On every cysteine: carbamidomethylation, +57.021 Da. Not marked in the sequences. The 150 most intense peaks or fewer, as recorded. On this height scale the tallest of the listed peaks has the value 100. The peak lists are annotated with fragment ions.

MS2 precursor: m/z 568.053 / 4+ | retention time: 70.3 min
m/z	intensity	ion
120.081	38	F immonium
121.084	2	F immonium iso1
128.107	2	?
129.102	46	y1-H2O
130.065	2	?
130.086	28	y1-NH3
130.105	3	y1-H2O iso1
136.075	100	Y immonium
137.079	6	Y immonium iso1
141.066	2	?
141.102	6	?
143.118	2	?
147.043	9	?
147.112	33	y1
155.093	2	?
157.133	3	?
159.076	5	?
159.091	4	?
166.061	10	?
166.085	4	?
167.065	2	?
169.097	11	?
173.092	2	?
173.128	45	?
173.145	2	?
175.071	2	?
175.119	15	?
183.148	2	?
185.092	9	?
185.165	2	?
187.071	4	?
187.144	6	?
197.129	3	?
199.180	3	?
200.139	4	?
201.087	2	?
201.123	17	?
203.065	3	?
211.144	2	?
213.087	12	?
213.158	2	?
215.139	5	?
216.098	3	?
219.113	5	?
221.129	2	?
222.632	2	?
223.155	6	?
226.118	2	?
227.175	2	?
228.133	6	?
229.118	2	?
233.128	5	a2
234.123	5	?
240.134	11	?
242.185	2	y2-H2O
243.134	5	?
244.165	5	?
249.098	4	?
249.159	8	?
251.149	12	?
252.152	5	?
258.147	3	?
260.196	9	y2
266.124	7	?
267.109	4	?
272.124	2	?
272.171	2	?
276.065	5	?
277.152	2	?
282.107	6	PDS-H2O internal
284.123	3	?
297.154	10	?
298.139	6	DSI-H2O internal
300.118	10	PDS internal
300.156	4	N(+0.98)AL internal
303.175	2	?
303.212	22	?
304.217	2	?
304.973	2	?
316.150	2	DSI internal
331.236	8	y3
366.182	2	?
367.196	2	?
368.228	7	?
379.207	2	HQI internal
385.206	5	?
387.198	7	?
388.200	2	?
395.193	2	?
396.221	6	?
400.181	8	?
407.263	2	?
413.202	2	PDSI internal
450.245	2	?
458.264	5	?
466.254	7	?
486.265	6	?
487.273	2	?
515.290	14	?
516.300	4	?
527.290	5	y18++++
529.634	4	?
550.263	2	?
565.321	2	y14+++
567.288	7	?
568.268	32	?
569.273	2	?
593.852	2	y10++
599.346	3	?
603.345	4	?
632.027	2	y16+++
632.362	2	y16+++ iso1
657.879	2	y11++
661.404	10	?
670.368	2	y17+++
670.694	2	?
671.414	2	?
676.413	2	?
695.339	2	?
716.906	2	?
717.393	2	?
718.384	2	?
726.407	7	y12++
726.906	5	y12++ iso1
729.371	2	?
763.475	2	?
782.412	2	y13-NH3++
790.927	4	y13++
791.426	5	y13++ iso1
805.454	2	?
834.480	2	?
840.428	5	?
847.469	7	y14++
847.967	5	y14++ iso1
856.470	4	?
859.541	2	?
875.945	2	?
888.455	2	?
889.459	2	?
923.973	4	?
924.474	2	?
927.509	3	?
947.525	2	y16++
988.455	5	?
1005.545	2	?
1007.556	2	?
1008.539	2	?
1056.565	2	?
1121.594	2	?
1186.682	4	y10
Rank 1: YPDSILEHQIQVRPFN(+0.98)ALK
Certainty: 90%
Molecular formula: C104H161N27O30; Calculated monoisotopic mass: 2268.1903 Da; Explained intensity: 40%; Protein's organism: Mus musculus; Order not shown by the fragments: S4-I5, I10-N16

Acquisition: Sample origin: Mus musculus. Conditions of this sample: material: male germ cells; fraction: fraction 4. The peptides come from proteins digested with trypsin. Spectra were acquired by HCD fragmentation; the instrument was Q Exactive HF.